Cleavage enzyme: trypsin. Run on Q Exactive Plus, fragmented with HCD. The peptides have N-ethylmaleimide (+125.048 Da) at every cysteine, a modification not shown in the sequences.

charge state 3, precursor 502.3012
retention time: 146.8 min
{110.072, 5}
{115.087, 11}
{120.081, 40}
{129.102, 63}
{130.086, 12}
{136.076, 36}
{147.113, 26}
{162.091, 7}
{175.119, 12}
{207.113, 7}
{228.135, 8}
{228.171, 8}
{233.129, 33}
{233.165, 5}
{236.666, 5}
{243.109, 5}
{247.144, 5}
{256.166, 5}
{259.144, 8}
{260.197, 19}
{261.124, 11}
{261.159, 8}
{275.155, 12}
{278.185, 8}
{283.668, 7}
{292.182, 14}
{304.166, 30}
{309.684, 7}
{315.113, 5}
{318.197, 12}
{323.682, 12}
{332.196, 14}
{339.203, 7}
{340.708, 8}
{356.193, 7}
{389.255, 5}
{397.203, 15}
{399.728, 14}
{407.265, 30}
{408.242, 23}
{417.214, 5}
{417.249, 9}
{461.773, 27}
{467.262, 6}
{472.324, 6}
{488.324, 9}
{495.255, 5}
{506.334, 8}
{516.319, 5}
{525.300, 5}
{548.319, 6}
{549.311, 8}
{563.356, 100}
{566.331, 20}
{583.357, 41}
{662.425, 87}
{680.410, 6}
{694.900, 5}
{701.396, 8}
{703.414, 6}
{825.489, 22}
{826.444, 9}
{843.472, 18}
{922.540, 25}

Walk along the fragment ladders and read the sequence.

Converting the precursor at m/z 502.3012 (3+) to neutral mass gives 1503.882 Da.

For the y series, read from the C-terminus and start from water plus a proton (19.018):
y1 147.113: +128.095 = K
y2 260.197: +113.084 = L/I
y3 407.265: +147.068 = F
y4 506.334: +99.069 = V
y5 563.356: +57.022 = G
y6 662.425: +99.069 = V
y7 825.489: +163.064 = Y
y8 922.540: +97.051 = P
MH+ exceeds the last y ion by 582.35, corresponding to a stretch that the mass alone does not identify

Series: b; read from: N-terminus; start: a proton (1.007):
b2 228.171: +227.164 = a gap (could be K + V, in either order)
b 583.357: +355.186 = a stretch that the mass alone does not identify
b 680.410: +97.053 = P
b 843.472: +163.062 = Y

Sequence with mass gaps: [227.164 Da][355.186 Da]PYVGVFLK. L = Leu or Ile.

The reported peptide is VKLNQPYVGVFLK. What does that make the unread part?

227.164: VK, 227.163 by calculation
355.186: LNQ, 355.186 by calculation
The peptide's calculated mass is 1503.881 Da.

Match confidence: almost certain, 99%
Peak labels: 120.081 F immonium, 129.102 y1-H2O+, 130.086 y1-NH3+, 136.076 Y immonium, 147.113 y1+, 228.135 internal LN, 228.171 b2+, 233.129 internal PY-CO, 233.165 internal FL-CO, 243.109 internal NQ, 247.144 internal VF, 256.166 internal VGV, 260.197 y2+, 261.124 internal PY, 261.159 internal FL, 283.668 b5-NH3++, 292.182 b5++, 304.166 internal GVF, 332.196 b6-NH3++, 340.708 b6++, 356.193 internal LNQ, 389.255 y3-H2O+, 407.265 y3+, 417.214 internal PYVG, 417.249 internal GVFL, 461.773 y8++, 488.324 y4-H2O+, 506.334 y4+, 563.356 y5+, 566.331 b5-NH3+, 583.357 b5+, 662.425 y6+, 680.410 b6+, 694.900 y12-NH3++, 703.414 y12++, 825.489 y7+, 826.444 b7-NH3+, 843.472 b7+, 922.540 y8+